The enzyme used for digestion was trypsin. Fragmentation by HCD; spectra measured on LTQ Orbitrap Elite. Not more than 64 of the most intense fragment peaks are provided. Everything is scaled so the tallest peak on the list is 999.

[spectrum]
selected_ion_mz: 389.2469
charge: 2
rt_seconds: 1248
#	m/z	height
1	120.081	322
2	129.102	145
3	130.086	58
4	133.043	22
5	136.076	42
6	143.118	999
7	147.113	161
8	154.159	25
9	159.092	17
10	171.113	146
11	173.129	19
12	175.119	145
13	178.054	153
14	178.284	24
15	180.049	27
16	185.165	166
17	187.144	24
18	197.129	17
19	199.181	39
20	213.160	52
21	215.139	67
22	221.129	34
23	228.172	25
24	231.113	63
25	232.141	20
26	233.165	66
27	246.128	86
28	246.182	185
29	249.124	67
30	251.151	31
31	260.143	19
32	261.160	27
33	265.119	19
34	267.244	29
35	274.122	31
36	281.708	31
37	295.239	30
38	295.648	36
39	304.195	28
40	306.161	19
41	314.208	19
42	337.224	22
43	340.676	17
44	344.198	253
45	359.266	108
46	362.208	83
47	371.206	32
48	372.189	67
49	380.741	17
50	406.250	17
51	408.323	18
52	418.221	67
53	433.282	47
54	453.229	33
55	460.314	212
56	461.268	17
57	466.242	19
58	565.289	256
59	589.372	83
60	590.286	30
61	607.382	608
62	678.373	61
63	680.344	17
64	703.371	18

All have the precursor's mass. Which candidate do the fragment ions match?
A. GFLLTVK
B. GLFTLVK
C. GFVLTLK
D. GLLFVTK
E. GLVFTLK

B (GLFTLVK). How many b and y ions match? 3 for A, 7 for B, 1 for C, 4 for D and 4 for E.

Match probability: 99%
Fragment matches: 120.081 (immonium F); 129.102 (y1-H2O); 130.086 (y1-NH3); 143.118 (a2); 147.113 (y1); 171.113 (b2); 185.165 (int(LV-CO)); 187.144 (int(TL-CO)); 197.129 (int(TL-H2O)); 213.160 (int(LV)); 215.139 (int(TL)); 221.129 (int(FT-CO)); 228.172 (y2-H2O); 231.113 (int(FT-H2O)); 233.165 (int(LF-CO)); 246.182 (y2); 249.124 (int(FT)); 261.160 (int(LF)); 304.195 (y5 2+); 314.208 (int(TLV)); 344.198 (int(LFT-H2O)); 359.266 (y3); 362.208 (int(LFT)); 460.314 (y4); 589.372 (y5-H2O); 607.382 (y5)